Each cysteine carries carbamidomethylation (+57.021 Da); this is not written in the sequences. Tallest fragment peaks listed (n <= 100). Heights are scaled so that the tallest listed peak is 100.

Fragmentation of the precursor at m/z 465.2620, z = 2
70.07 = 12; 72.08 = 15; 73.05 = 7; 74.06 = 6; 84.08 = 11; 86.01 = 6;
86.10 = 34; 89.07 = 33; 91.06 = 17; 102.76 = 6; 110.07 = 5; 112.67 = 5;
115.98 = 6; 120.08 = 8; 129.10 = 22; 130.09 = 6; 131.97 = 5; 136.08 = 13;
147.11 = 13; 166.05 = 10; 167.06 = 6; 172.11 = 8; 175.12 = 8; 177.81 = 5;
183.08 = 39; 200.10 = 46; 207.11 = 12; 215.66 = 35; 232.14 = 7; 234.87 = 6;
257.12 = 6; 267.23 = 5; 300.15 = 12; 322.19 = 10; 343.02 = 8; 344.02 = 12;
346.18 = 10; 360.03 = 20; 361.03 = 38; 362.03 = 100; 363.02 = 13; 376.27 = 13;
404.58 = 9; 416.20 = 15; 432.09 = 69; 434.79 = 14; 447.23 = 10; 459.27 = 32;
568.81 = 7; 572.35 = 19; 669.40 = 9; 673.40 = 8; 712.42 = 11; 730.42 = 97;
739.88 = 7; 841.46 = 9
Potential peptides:
1) AQGTLLNGR: 99%
Modified residues: none; Calculated mass: 928.5090 Da; Explained intensity: 35%; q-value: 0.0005; From protein: Meiotic activator RIM4 (RIM4, P38741); Taxon: Saccharomyces cerevisiae; Neutral mass: 928.509 Da; Order not shown by the fragments: A1-Q2
Peak labels: 730.42 = y(7), 200.10 = b(2), 183.08 = b(2)-17, 86.10 = immonium L/I, 459.27 = y(4), 572.35 = y(5), 712.42 = y(7)-18, 346.18 = y(3), 841.46 = y(8)-17, 175.12 = y(1), 673.40 = y(6), 172.11 = a(2), 232.14 = y(2), 74.06 = immonium T, 257.12 = b(3)

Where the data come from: Organism of origin: Saccharomyces cerevisiae. Experimental condition: strain: VBD2070; material: meiotic cells; genotype: ndt80 deletion, Exo1-TAP, inducible CDC5; treatment: CDC5 induction; time: 8 h 15 min in meiosis (1 h 15 min after CDC5 induction); medium: sporulation medium; extract: Exo1-TAP pull-down, excised gel band. The proteins underwent trypsin digestion. Spectra were acquired by HCD fragmentation; the instrument was Q Exactive HF-X.